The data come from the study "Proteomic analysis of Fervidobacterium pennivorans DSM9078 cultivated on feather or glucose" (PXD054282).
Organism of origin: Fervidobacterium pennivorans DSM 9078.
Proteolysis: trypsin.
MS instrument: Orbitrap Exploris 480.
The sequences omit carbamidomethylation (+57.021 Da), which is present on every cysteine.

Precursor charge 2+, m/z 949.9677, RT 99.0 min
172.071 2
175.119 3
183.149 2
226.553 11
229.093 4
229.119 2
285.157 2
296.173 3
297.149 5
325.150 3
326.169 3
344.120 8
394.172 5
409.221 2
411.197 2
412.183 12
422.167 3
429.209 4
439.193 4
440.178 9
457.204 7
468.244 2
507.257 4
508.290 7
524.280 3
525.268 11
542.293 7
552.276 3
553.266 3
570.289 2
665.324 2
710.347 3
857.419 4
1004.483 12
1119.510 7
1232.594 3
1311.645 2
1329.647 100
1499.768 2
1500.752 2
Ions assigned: int(GN) at 172.071, y1 at 175.119, int(GNG) at 229.093, b2 at 229.119, int(NGI) at 285.157, int(PLD) at 326.169, int(DGNG) at 344.120, y3 at 409.221, a5 at 429.209, b5-H2O at 439.193, b5-NH3 at 440.178, b5 at 457.204, y4 at 508.290, a6 at 542.293, b6-H2O at 552.276, b6-NH3 at 553.266, b6 at 570.289, y11^2+ at 665.324, y6 at 710.347, y7 at 857.419, y8 at 1004.483, y9 at 1119.510, y10 at 1232.594, y11-H2O at 1311.645, y11 at 1329.647, y13 at 1499.768
Shortlist:
1) LDGNGIPLDFFSDVYAR: 99%
Modified residues: none; Calculated monoisotopic mass: 1897.9210 Da; Precursor error: -0.1 ppm; Protein's organism: Fervidobacterium pennivorans; Neutral mass: 1897.921 Da; Order not fixed by the main ion series: L1-D2, G3-N4, S12-D13, Y15-A16